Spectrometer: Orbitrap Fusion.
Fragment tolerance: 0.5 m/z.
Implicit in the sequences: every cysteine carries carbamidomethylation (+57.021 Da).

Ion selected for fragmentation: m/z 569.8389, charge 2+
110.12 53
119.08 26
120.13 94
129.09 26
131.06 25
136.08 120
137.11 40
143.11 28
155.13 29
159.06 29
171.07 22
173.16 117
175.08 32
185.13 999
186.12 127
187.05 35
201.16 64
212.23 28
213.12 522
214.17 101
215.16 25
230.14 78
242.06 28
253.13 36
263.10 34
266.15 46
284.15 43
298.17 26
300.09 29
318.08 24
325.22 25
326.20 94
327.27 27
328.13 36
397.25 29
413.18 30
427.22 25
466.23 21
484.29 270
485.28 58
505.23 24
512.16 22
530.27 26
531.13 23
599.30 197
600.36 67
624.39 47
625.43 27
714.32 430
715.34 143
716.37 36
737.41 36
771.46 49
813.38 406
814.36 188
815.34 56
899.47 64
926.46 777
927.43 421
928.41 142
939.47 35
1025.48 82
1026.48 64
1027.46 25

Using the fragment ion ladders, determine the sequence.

The neutral mass calculated from the precursor m/z 569.8389 and charge 2+ is 1137.663 Da.

From the C-terminus, the y series, with water plus one proton (19.018) as its origin:
y2 284.15: +265.13 = a gap consistent with H + K/Q
y4 484.29: +200.14 = a gap consistent with A + E, or L/I + S, or T + V
y5 599.30: +115.01 = D
y6 714.32: +115.02 = D
y7 813.38: +99.06 = V
y8 926.46: +113.08 = L/I
y9 1025.48: +99.02 = V
What remains between the final y ion and the whole peptide (MH+)? 113.19 = L/I

b ladder, starting at 1.007 for a proton, read from the N-terminus:
b2 213.12: +212.11 = a gap consistent with D + P, or L/I + V
b3 326.20: +113.08 = L/I

Partial sequence: LVLVDD[200.14][265.13]. Each L may be isoleucine.

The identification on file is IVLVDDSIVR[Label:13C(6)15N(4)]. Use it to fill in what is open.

200.14 = SI (calculated 200.116)
265.13 = VR[Label:13C(6)15N(4)] (calculated 265.178)
Total: 1137.663 Da calculated, 1137.663 Da from the precursor.

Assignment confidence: 0.99
Fragment matches: y1 or a2 at 185.13 | b2 at 213.12 | y2-H2O at 266.15 | y2 at 284.15 | a3 at 298.17 | y5++ at 300.09 | b3 at 326.20 | y4-H2O at 466.23 | y4 at 484.29 | y4 13C at 485.28 | y5 at 599.30 | y5 13C at 600.36 | y6 at 714.32 | y6 13C at 715.34 | y7 at 813.38 | y7 13C at 814.36 | y8 at 926.46 | y8 13C at 927.43 | y9 at 1025.48 | y9 13C at 1026.48